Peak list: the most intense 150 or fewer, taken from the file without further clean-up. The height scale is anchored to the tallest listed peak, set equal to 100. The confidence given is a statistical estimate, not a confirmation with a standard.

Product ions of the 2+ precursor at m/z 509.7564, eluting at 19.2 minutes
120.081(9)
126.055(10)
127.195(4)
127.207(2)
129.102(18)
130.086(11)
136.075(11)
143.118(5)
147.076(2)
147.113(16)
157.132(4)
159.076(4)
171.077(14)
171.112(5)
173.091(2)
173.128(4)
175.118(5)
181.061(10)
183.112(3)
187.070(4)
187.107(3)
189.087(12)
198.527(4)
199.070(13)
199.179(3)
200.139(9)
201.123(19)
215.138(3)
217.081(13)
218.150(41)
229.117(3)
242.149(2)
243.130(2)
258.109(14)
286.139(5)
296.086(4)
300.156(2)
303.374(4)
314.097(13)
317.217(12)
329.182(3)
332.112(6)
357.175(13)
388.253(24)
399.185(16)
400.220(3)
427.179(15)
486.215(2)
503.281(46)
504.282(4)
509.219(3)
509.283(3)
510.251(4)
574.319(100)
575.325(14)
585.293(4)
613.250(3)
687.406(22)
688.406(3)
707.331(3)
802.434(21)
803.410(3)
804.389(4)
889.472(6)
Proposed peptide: ESDLADAVAK, 99%
PTMs: none; Precursor mass error: +0.4 ppm; Intensity explained: 77%; Bonds covered: 9 of 9; Neutral mass: 1017.498 Da; Order taken from the database: none
Matched peaks:
147.11 y1+
218.15 y2+
317.22 y3+
388.25 y4+
503.28 y5+
574.32 y6+
687.41 y7+
802.43 y8+
889.47 y9+
217.08 b2+
332.11 b3+
129.10 y1-H2O+
130.09 y1-NH3+
200.14 y2-H2O+
201.12 y2-NH3+
199.07 b2-H2O+
314.10 b3-H2O+
427.18 b4-H2O+
613.25 b6-H2O+
189.09 a2+
143.12 AV-CO internal
159.08 AD-CO internal
171.11 AV internal
187.07 AD internal
229.12 DL internal
242.15 AVA internal
258.11 ADA internal
286.14 DAV internal
300.16 DLA internal
357.18 ADAV internal
504.28 y5+ M+1
575.33 y6+ M+1
688.41 y7+ M+1

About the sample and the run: Protease for the digest: trypsin. MS/MS fragmentation: HCD.